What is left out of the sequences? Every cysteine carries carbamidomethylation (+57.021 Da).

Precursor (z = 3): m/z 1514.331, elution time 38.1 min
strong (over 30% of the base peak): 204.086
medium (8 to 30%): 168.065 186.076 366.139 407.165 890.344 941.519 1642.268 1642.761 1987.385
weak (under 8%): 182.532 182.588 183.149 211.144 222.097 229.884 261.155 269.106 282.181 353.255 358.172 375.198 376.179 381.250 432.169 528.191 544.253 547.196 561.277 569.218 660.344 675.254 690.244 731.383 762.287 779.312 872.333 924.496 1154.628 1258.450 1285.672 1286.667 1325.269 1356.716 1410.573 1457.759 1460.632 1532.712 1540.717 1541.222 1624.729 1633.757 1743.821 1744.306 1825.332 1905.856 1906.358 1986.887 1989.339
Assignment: MHYDQSQPPYYN(HexNAc4Hex4)VTAMNVPIAVWNGGK (0.90)
Mods: an N-glycan of composition HexNAc4Hex4 on N12; Elemental formula: C195H294N40O80S2; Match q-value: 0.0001; Measured neutral mass: 4539.971 Da; Order not fixed by the main ion series: M1-H2, P8-Y11, N12-V13, N17-V18, P19-I20, G25-K27
What each peak is:
ox HexNAc-2H2O	168.065
internal-PI-CO	183.149
ox HexNAc-H2O	186.076
ox HexNAc	204.086
internal-PI	211.144
y3	261.155
b2	269.106
internal-PIA	282.181
y4-NH3	358.172
ox HexHexNAc	366.139
y4	375.198
internal-VPIA	381.250
b3	432.169
ox Hex2HexNAc	528.191
y5-NH3	544.253
b4	547.196
y5	561.277
y6	660.344
b5	675.254
y7	731.383
b6	762.287
b7-H2O	872.333
b7	890.344
y9-NH3	924.496
y9	941.519
y11	1154.628
y12	1285.672
y12+i	1286.667
y13	1356.716
b11	1410.573
y14	1457.759
Y0²⁺	1540.717
Y0²⁺+i	1541.222
Y1²⁺	1642.268
Y1²⁺+i	1642.761
Y4²⁺	1905.856
Y4²⁺+i	1906.358
Y5²⁺	1986.887
Y5²⁺+i	1987.385

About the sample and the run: The enzyme used for digestion was trypsin. Ion dissociation was performed by HCD.